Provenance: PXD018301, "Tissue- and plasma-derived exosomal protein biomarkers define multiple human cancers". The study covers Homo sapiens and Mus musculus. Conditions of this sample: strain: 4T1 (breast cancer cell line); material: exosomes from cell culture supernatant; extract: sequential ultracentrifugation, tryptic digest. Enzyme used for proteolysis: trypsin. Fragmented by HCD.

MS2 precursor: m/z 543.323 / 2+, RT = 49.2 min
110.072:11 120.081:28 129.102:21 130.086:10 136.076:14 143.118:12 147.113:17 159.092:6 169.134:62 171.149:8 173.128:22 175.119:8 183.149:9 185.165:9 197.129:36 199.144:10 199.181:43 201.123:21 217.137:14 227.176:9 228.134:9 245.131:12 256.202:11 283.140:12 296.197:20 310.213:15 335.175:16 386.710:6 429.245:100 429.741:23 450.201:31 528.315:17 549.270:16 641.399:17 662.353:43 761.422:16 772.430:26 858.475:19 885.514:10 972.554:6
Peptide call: LSLMLVPGQK (near certain, 99%)
Modifications: none
Molecular formula: C49H88N12O13S
Intensity explained: 36%
Backbone bonds with an ion: 6 of 9
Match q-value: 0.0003
Species: Mus musculus
Fragment annotation: y1-18 at 129.102; y1-17 at 130.086; y1 at 147.113; a2 at 173.128; b2 at 201.123; int(PGQ) at 283.140; b3-18 at 296.197; int(LVP) at 310.213; y4 at 429.245; y5 at 528.315; y6 at 641.399; y8 at 885.514; y9 at 972.554